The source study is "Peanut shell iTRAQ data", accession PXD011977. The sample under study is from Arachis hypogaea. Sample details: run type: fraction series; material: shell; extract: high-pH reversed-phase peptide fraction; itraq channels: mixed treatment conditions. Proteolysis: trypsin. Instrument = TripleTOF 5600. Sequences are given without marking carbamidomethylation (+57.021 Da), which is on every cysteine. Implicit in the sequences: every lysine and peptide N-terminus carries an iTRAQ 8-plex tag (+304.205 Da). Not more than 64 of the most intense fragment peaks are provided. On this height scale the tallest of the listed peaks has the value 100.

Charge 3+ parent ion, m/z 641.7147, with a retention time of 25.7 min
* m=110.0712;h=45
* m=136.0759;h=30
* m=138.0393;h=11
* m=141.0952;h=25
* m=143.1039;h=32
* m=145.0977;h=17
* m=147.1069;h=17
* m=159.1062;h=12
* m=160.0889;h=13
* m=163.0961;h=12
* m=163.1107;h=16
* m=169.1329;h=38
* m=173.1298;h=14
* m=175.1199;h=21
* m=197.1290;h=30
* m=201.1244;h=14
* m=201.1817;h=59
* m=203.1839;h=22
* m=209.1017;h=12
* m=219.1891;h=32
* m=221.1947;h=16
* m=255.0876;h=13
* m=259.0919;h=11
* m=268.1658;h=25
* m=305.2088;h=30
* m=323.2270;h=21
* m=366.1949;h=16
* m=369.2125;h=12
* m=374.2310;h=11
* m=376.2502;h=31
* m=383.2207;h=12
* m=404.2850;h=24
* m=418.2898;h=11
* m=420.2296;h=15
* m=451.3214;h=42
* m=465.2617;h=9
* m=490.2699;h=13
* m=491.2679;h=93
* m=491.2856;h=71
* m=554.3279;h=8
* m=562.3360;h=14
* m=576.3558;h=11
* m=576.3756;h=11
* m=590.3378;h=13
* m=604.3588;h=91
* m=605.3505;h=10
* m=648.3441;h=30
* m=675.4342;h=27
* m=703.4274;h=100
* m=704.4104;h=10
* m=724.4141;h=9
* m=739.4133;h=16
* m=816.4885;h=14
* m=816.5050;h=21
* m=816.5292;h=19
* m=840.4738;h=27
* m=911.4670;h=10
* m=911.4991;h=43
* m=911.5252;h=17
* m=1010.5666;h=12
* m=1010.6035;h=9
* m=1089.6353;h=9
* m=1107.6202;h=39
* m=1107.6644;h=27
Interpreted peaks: 175.12: y1 +R; 383.22: y3 +HA; 739.41: y7; 840.47: y8 +T; 911.50: y9 +A; 1010.57: y10 +V; 1107.62: y11 +P; 554.33: y11++; 376.25: b1 +A; 491.27: b2 +D; 604.36: b3 +L; 703.43: b4 +V; 816.51: b5 +I; 366.19: y3-NH3; 465.26: y4-NH3; 1089.64: y11-H2O; 576.38: a3; 675.43: a4; 268.17: int PVA; 369.21: int PVAT; 110.07: imm. H
Suggested sequence: ADLVIPVATVSAVHAR
Certainty: confident, 99%
Mods: only the fixed ones
Error: -1.7 ppm
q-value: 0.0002
Observed mass: 1922.122 Da
Order not fixed by the main ion series: V10-V13, H14-A15